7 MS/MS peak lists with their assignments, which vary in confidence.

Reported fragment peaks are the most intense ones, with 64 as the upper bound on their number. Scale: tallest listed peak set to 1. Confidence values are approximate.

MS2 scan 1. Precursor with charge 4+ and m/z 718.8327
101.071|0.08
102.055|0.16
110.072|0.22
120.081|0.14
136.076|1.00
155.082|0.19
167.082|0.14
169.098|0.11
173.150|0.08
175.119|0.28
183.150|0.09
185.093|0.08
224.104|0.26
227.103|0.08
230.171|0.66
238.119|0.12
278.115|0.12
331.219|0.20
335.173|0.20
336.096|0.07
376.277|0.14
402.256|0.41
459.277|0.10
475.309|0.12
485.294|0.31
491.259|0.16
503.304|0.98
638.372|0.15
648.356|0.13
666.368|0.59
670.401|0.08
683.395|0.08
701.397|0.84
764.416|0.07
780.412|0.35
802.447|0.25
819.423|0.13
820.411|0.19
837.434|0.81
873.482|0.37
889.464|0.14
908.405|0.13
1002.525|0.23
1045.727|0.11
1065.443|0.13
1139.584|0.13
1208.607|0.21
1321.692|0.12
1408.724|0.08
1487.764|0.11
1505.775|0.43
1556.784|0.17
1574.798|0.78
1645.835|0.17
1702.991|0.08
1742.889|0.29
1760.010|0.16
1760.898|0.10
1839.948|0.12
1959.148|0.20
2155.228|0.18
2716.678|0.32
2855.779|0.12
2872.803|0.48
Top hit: [TMT6plex]-TATYNGPPAS[Phospho]PSLS[Phospho]HEATPLSQTR
Probability: 95%
Calculated mass: 2871.3044 Da
Matched intensity: 66%
Bonds covered: 13 of 23
Protein match: MAP/microtubule affinity-regulating kinase 3 (MARK3, P27448)
Residues the ladder does not order: P7-S14, P19-L20, S21-T23
Explained peaks: imm Q (101.071) | imm E (102.055) | imm H (110.072) | imm Y (136.076) | GP internal (155.082) | PS-H2O internal (167.082) | PA internal (169.098) | y1 (175.119) | PS internal (185.093) | cleaved tag (230.171) | YN internal (278.115) | b1 (331.219) | PAS[Phospho] internal (336.096) | b2 (402.256) | a3 (475.309) | b3-H2O (485.294) | y4 (491.259) | b3 (503.304) | a4 (638.372) | b4-H2O (648.356) | b4 (666.368) | y6 (701.397) | b5 (780.412) | y7 (802.447) | b6-H2O (819.423) | b6-NH3 (820.411) | b6 (837.434) | y8 (873.482) | y9 (1002.525) | y10 (1139.584) | y11-H3PO4 (1208.607) | y12-H3PO4 (1321.692) | y13-H3PO4 (1408.724) | y14-H3PO4 (1505.775)

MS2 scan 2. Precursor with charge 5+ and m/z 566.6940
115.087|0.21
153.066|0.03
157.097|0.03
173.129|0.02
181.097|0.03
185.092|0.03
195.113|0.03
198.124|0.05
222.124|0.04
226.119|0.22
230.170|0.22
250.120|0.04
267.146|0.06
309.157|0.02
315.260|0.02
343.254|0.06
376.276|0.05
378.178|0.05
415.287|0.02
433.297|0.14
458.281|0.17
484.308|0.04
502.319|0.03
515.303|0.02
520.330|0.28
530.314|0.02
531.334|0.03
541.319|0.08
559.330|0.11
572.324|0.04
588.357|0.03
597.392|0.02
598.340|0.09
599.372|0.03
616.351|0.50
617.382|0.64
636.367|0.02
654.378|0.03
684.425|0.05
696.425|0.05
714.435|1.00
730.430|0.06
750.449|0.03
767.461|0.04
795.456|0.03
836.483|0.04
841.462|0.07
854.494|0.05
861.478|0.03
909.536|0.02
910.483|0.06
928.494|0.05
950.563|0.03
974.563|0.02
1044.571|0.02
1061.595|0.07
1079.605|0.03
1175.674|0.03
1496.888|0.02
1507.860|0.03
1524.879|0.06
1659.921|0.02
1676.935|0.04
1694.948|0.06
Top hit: [TMT6plex]-LDTGPQSLS[Phospho]GK[TMT6plex]ST[Phospho]PQPPSGK[TMT6plex]
Probability: 55%
Other possibilities: [TMT6plex]-LDTGPQSLSGK[TMT6plex]S[Phospho]T[Phospho]PQPPSGK[TMT6plex], probability 20%; [TMT6plex]-LDTGPQSLS[Phospho]GK[TMT6plex]S[Phospho]TPQPPSGK[TMT6plex], probability 15%
Protein match: General transcription factor IIF subunit 1 (GTF2F1, P35269)
Explained peaks (top candidate): PS-CO internal (157.097) | PS internal (185.092) | PP internal (195.113) | PQ-CO internal (198.124) | PQ internal (226.119) | cleaved tag (230.170) | a1 (315.260) | b1 (343.254) | y1 (376.276) | y2-H2O (415.287) | y2 (433.297) | b2 (458.281) | y3-H2O (502.319) | y3 (520.330) | a3 (531.334) | b3-H2O (541.319) | b3 (559.330) | a4 (588.357) | b4-H2O (598.340) | y4-H2O (599.372) | b4 (616.351) | y4 (617.382) | y5-H2O (696.425) | y5 (714.435) | b6 (841.462) | b7-H2O (910.483) | b7 (928.494) | b11-H3PO4 (1524.879)

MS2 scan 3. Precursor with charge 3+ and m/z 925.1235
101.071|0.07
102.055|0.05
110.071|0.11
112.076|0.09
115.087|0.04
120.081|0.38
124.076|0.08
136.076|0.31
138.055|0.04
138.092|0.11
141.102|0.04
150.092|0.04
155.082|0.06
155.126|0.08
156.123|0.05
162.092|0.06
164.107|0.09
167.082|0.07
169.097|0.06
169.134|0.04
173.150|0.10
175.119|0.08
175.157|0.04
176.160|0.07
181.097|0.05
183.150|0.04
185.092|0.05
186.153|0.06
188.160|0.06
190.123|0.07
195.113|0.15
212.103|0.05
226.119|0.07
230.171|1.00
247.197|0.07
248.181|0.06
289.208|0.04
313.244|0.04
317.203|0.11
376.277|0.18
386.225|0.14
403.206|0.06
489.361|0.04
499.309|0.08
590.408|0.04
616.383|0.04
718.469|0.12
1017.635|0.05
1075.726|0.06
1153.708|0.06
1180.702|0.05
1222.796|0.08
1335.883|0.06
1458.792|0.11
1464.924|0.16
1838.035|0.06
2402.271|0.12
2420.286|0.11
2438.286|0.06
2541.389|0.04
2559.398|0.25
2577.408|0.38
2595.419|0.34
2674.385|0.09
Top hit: [TMT6plex]-SS[Phospho]LS[Phospho]GDEEDELFK[TMT6plex]GATLK[TMT6plex]
Probability: 95%
Calculated mass: 2772.3480 Da
Matched intensity: 38%
Bonds covered: 10 of 17
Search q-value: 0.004
Protein match: FK506-binding protein 15 (FKBP15, Q5T1M5)
Residues the ladder does not order: S2-D6, E7-D9, G14-A15
Explained peaks: imm E (102.055) | imm F (120.081) | cleaved tag (230.171) | a1 (289.208) | b1 (317.203) | y1 (376.277) | b2-H3PO4 (386.225) | y2 (489.361) | b3-H3PO4 (499.309) | y3 (590.408) | y5 (718.469) | y6 (1075.726) | y7 (1222.796) | y8 (1335.883) | y9 (1464.924) | y12 (1838.035)

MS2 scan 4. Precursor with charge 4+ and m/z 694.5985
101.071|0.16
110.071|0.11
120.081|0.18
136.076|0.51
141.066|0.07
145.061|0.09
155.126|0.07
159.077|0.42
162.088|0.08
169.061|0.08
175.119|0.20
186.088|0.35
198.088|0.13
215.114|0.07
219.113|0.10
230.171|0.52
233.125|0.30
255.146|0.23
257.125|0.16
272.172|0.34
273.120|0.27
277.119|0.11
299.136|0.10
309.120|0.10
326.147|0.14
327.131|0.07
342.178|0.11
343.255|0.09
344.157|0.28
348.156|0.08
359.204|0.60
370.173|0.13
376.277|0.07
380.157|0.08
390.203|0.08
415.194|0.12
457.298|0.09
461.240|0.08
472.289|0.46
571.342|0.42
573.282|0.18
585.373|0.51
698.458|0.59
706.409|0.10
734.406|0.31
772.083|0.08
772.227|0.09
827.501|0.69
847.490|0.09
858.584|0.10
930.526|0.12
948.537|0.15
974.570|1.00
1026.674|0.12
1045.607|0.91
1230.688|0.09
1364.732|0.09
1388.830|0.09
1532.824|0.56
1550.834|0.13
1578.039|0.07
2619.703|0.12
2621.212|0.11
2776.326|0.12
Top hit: [TMT6plex]-INNYLTVPAHK[TMT6plex]LDS[Phospho]PTMS[Phospho]R
Probability: 40%
Other possibilities: [TMT6plex]-INNYLTVPAHK[TMT6plex]LDS[Phospho]PT[Phospho]MSR, probability 35%; [TMT6plex]-INNYLT[Phospho]VPAHK[TMT6plex]LDS[Phospho]PTMSR, probability 5%
Protein match: Sodium/hydrogen exchanger 1 (SLC9A1, P19634)
Explained peaks (top candidate): imm H (110.071) | imm Y (136.076) | y1 (175.119) | cleaved tag (230.171) | y5-H2O^2+ (327.131) | b1 (343.255) | b2 (457.298) | b3 (571.342) | y5-H3PO4 (573.282) | a4 (706.409) | b4 (734.406) | b5 (847.490) | b6-H2O (930.526) | b6 (948.537)

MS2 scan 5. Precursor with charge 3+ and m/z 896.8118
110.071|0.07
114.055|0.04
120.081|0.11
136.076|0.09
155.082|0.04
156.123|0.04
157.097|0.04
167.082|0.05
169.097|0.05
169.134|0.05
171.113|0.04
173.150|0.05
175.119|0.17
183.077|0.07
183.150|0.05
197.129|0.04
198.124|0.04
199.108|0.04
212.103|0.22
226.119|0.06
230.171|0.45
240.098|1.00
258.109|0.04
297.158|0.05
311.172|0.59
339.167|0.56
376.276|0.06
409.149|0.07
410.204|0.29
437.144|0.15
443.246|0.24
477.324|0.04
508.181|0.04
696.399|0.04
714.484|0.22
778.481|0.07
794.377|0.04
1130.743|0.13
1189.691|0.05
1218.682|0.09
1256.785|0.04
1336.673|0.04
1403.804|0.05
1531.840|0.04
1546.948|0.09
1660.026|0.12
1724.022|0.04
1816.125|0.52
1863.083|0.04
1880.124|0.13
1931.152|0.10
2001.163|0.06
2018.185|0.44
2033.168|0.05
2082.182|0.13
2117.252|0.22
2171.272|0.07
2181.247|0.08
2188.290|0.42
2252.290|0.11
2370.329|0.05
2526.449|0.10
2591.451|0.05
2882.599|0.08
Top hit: [Acetyl]-AS[Phospho]GVAVSDGVIK[TMT6plex]VFNDM[Oxidation]K[TMT6plex]VR
Probability: 99%
Calculated mass: 2687.4123 Da
Matched intensity: 66%
Bonds covered: 8 of 19
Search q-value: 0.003
Protein match: Cofilin-1 (CFL1, P23528)
Residues the ladder does not order: S2-V4, S7-D8, G9-V10, I11-D16, M17-V19
Explained peaks: b1 (114.055) | imm F (120.081) | y1 (175.119) | b2-H3PO4 (183.077) | cleaved tag (230.171) | b3-H3PO4 (240.098) | b4-H3PO4 (339.167) | a4 (409.149) | b5-H3PO4 (410.204) | b4 (437.144) | b5 (508.181) | y4-CH4SO (714.484) | y4 (778.481) | y8-CH4SO (1189.691) | y9-CH4SO (1546.948) | y10-CH4SO (1660.026) | y10 (1724.022) | y12-CH4SO (1816.125) | y12-NH3 (1863.083) | y12 (1880.124) | y13-CH4SO (1931.152) | y14-CH4SO (2018.185) | y14 (2082.182) | y15-CH4SO (2117.252) | y15 (2181.247) | y16-CH4SO (2188.290) | y16 (2252.290)

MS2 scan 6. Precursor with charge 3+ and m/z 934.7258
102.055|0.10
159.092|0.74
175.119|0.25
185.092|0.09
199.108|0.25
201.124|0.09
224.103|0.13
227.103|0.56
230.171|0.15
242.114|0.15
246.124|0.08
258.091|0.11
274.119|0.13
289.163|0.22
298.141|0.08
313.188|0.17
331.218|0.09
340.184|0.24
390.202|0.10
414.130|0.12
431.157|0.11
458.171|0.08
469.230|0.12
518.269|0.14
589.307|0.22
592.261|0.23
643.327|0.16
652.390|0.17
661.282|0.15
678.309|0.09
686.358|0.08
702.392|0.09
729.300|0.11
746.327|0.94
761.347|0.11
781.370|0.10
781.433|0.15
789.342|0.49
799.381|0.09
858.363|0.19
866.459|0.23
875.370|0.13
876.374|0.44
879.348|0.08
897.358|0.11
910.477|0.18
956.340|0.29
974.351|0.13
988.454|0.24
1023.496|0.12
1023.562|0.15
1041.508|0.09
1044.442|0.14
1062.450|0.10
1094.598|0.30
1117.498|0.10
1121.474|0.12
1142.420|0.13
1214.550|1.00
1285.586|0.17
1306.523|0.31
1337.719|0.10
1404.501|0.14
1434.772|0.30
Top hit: [TMT6plex]-C[Carbamidomethyl]SDS[Phospho]QSWEDIAPEIEPC[Carbamidomethyl]AENR
Probability: 98%
Calculated mass: 2801.1513 Da
Matched intensity: 64%
Bonds covered: 12 of 20
Protein match: TP53-binding protein 1 (TP53BP1, Q12888)
Residues the ladder does not order: S2-D3, S4-S6, W7-D9, P16-E19
Explained peaks: imm E (102.055) | imm W (159.092) | y1 (175.119) | PE-CO internal (199.108) | PE internal (227.103) | cleaved tag (230.171) | SW-CO internal (246.124) | PC[Carbamidomethyl] internal (258.091) | SW internal (274.119) | y2 (289.163) | APE internal (298.141) | b1 (390.202) | WED internal (431.157) | EPC[Carbamidomethyl]A internal (458.171) | PEIE internal (469.230) | b3 (592.261) | b4-H3PO4 (661.282) | y6-NH3 (729.300) | y6 (746.327) | b5-H3PO4 (789.342) | y7 (875.370) | b6-H3PO4 (876.374) | b6-H2O (956.340) | b6 (974.351) | y8 (988.454) | b7-H3PO4 (1062.450) | y9 (1117.498) | b7-H2O (1142.420) | y10 (1214.550) | y11 (1285.586) | b9-H3PO4 (1306.523) | b9 (1404.501)

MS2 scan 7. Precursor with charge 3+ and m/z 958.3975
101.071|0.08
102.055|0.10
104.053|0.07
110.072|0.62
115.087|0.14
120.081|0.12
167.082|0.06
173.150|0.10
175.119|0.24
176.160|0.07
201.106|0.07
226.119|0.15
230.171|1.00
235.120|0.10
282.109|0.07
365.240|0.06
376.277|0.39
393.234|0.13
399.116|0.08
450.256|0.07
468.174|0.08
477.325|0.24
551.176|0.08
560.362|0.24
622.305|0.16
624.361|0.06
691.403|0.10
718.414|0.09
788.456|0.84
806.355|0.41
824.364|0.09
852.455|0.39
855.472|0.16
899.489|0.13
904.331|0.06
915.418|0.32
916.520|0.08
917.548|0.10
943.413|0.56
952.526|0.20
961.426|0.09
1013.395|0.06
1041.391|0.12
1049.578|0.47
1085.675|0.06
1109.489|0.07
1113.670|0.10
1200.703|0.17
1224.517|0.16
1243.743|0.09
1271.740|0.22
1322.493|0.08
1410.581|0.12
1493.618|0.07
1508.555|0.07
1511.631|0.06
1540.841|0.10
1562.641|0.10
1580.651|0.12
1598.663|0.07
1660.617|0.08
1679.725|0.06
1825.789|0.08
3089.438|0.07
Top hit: [TMT6plex]-YGGDS[Phospho]DHPS[Phospho]DGETSVQPMM[Oxidation]TK[TMT6plex]
Probability: 85%
Other possibilities: [TMT6plex]-YGGDS[Phospho]DHPSDGETS[Phospho]VQPMM[Oxidation]TK[TMT6plex], probability 10%
Calculated mass: 2872.1740 Da
Matched intensity: 55%
Bonds covered: 9 of 20
Protein match: Microprocessor complex subunit DGCR8 (DGCR8, Q8WYQ5)
Residues the ladder does not order: G3-D4, S5-D6, P8-Q16, P17-M18
Explained peaks (top candidate): imm Q (101.071) | imm E (102.055) | imm M (104.053) | imm H (110.072) | cleaved tag (230.171) | a1 (365.240) | y1 (376.277) | b1 (393.234) | b2 (450.256) | y2 (477.325) | y3-CH4SO (560.362) | b4 (622.305) | y3 (624.361) | y4-CH4SO (691.403) | y5-CH4SO (788.456) | b6-H3PO4 (806.355) | y5 (852.455) | b6 (904.331) | y6-CH4SO (916.520) | b7-H3PO4 (943.413) | a7 (1013.395) | b7 (1041.391) | b10-H3PO4 (1322.493) | b12-H3PO4 (1508.555)

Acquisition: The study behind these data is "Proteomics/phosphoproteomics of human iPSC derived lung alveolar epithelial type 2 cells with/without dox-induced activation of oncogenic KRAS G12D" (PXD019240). Source species: Homo sapiens. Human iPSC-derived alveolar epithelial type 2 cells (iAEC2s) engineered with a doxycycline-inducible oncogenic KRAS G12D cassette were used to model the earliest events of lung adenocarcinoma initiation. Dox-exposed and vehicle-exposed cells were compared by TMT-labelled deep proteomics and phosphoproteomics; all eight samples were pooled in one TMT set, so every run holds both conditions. Digestion: trypsin. Which instrument? Q Exactive HF-X. Multiply charged fragments may be listed at their singly charged m/z, since the data were charge-deconvoluted.